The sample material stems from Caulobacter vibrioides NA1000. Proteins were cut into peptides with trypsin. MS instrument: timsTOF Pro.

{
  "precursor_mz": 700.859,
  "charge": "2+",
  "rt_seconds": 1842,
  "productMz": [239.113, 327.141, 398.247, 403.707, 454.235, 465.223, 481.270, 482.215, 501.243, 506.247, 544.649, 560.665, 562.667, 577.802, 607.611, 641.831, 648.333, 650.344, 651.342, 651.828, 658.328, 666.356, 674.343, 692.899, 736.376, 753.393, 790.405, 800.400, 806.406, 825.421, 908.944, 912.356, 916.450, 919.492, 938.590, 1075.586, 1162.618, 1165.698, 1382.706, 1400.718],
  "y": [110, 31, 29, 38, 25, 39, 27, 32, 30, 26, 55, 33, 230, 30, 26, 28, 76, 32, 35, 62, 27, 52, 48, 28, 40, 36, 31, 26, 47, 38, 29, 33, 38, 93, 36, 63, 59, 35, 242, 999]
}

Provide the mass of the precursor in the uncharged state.
Applying (m/z − 1.00728) × 2 yields 1399.703 Da.

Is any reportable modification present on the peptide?
No, none to report.

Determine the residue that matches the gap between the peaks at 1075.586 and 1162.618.
The interval measures 87.032 and matches serine (S), residue mass 87.032.

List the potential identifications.
THSGVLASALAMDK
ID confidence: near certain
Runners-up: none

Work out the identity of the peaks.
mz,ion
239.113,b2
403.707,y8^2+
641.831,y13-NH3^2+
648.333,y6
650.344,y13^2+
666.356,b7
753.393,b8
806.406,y8
919.492,y9
1075.586,y11
1162.618,y12
1400.718,prec

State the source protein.
D-alanine--D-alanine ligase (ddl, Q9A5A9), residues 95 to 108.

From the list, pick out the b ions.
b2, b7 and b8.